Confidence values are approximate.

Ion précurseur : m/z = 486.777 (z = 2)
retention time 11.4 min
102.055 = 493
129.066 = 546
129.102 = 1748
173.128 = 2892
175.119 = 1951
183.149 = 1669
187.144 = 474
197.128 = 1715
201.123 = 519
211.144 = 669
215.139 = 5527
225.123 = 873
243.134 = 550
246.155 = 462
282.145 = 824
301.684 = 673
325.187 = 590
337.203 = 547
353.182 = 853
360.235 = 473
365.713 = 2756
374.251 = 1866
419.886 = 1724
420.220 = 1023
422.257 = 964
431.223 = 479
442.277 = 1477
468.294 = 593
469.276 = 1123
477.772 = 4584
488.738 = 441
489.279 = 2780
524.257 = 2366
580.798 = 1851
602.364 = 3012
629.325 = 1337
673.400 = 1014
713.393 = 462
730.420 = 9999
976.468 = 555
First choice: EIGALDKAR (almost certain, 99%)
PTMs: none
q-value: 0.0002
Protein: RNA helicase (Amuc_0808, B2UQA6)
Protein positions: 400-408
Organism: Akkermansia muciniphila
Observed mass: 971.539 Da
Order taken from the database: none
What each peak is:
102.055 = 493 (a(1))
129.066 = 546 (internal-GA)
129.102 = 1748 (n/a)
173.128 = 2892 (n/a)
175.119 = 1951 (y(1))
183.149 = 1669 (n/a)
187.144 = 474 (n/a)
197.128 = 1715 (n/a)
201.123 = 519 (n/a)
211.144 = 669 (n/a)
215.139 = 5527 (a(2))
225.123 = 873 (b(2)-H2O)
243.134 = 550 (b(2))
246.155 = 462 (y(2))
282.145 = 824 (b(3)-H2O)
301.684 = 673 (y(5)++)
325.187 = 590 (n/a)
337.203 = 547 (y(6)++)
353.182 = 853 (b(4)-H2O)
360.235 = 473 (n/a)
365.713 = 2756 (y(7)++)
374.251 = 1866 (y(3))
419.886 = 1724 (n/a)
420.220 = 1023 (n/a)
422.257 = 964 (y(8)++)
431.223 = 479 (n/a)
442.277 = 1477 (n/a)
468.294 = 593 (n/a)
469.276 = 1123 (n/a)
477.772 = 4584 (precursor-H2O++)
488.738 = 441 (n/a)
489.279 = 2780 (y(4))
524.257 = 2366 (n/a)
580.798 = 1851 (n/a)
602.364 = 3012 (y(5))
629.325 = 1337 (n/a)
673.400 = 1014 (y(6))
713.393 = 462 (y(7)-NH3)
730.420 = 9999 (y(7))
976.468 = 555 (n/a)

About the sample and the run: This one is from Akkermansia muciniphila ATCC BAA-835. Conditions of this sample: strain: MucT (ATCC BAA-835); material: cells; medium: basal medium; treatment: vehicle control; time: 21 h. Peptides were produced with trypsin as the protease. Instrument = Orbitrap Exploris 480; fragmentation = HCD.